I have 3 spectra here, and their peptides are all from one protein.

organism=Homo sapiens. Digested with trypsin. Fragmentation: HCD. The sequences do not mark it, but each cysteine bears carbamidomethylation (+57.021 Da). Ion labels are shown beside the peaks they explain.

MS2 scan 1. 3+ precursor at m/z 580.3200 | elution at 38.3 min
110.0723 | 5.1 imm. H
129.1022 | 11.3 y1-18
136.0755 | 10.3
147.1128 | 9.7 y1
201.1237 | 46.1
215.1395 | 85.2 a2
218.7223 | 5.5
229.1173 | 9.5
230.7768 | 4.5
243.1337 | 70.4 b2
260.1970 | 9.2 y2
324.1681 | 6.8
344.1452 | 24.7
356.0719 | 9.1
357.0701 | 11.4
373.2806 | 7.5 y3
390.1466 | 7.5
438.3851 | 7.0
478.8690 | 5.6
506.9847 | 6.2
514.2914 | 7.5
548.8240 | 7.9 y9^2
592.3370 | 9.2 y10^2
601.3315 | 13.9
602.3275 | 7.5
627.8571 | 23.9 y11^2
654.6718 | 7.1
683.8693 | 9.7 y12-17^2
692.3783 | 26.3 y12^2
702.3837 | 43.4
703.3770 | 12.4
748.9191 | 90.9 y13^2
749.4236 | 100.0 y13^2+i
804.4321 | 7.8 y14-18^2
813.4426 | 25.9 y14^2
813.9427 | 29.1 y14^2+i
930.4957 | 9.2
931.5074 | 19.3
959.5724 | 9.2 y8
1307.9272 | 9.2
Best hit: LEIEASHSEKLELLK [strong]

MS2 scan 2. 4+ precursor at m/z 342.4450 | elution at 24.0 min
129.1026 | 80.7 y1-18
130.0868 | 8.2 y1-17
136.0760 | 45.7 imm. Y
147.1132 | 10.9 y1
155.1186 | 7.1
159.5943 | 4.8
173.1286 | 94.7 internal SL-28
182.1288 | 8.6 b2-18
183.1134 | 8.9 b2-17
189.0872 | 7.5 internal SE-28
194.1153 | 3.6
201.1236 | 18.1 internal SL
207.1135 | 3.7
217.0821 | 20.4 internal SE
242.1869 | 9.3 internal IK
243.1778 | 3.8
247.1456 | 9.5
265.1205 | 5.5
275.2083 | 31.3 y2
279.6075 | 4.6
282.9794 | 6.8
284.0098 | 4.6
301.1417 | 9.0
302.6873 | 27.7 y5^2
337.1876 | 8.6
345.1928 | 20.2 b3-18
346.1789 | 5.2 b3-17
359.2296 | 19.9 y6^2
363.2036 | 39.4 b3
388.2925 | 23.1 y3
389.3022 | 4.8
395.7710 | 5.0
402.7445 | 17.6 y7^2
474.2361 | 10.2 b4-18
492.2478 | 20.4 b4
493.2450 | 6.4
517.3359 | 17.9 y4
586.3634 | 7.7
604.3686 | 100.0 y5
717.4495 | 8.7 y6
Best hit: KAYEASLSEIKK [very strong]

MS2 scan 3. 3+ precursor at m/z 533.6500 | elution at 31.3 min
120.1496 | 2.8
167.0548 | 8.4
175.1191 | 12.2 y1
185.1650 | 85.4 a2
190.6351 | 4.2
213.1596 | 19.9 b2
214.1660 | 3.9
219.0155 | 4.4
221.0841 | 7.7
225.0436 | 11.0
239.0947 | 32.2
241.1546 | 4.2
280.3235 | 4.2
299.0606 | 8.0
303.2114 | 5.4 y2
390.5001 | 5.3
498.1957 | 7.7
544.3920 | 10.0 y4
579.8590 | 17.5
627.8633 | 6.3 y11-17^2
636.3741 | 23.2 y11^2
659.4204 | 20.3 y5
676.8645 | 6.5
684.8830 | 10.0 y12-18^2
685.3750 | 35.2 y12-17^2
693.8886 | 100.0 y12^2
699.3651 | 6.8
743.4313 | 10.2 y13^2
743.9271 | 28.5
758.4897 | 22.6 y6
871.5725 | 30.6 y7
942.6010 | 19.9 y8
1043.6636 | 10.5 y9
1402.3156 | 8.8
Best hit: LVDNNTALVDKLKR [strong]

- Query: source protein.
  Microtubule-associated tumor suppressor 1 (MTUS1, Q9ULD2).

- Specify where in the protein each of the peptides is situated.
  LEIEASHSEKLELLK (1049-1063), KAYEASLSEIKK (1064-1075), LVDNNTALVDKLKR (1167-1180).

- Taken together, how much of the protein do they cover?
  The coverage comes to 41 of 1270 residues, or 3%.